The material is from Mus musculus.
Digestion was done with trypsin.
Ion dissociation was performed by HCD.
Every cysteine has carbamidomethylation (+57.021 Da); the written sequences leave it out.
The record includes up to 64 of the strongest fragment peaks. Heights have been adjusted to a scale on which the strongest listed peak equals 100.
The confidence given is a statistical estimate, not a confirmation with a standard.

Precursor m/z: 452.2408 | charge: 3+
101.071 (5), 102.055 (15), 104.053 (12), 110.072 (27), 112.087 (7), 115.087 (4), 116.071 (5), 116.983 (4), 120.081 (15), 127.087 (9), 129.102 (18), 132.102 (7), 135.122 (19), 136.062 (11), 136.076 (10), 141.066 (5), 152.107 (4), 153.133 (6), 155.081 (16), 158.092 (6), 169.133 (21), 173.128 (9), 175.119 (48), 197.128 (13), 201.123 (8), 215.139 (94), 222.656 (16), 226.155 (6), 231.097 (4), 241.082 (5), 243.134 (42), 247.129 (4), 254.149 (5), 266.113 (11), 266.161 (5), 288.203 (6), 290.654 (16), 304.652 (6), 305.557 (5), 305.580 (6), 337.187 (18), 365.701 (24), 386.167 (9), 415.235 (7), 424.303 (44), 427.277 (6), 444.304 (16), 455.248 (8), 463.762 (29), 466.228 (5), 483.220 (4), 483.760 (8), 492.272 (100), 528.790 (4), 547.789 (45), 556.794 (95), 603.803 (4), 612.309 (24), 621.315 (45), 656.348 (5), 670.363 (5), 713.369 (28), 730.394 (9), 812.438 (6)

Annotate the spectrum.
y1 +R = 175.119 | y3 +IR = 444.304 | y3^2 = 222.656 | y5^2 +ND = 337.187 | y6 +G = 730.394 | y6^2 = 365.701 | y7^2 +V = 415.235 | y8^2 +P = 463.762 | y9^2 +G = 492.272 | y10^2 +E = 556.794 | y11^2 +E = 621.315 | b2 +LE = 243.134 | y1-NH3 = 158.092 | y3-NH3 = 427.277 | y5-NH3 = 656.348 | y6-NH3 = 713.369 | y7-NH3 = 812.438 | y8-NH3^2 = 455.248 | y9-NH3^2 = 483.760 | y10-H2O^2 = 547.789 | y11-H2O^2 = 612.309 | a2 = 215.139 | int. GP-CO = 127.087 | int. GP = 155.081 | int. PV-CO = 169.133 | int. PV = 197.128 | int. GPV = 254.149 | int. VGND = 386.167 | int. PVGND = 483.220 | Imm-E = 102.055 | Imm-R-NH3 = 112.087

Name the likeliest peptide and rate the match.
LEEGPVGNDIRR - 99%

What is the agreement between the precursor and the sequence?
Using the theoretical m/z of 452.2406, one obtains an error of +0.4 ppm.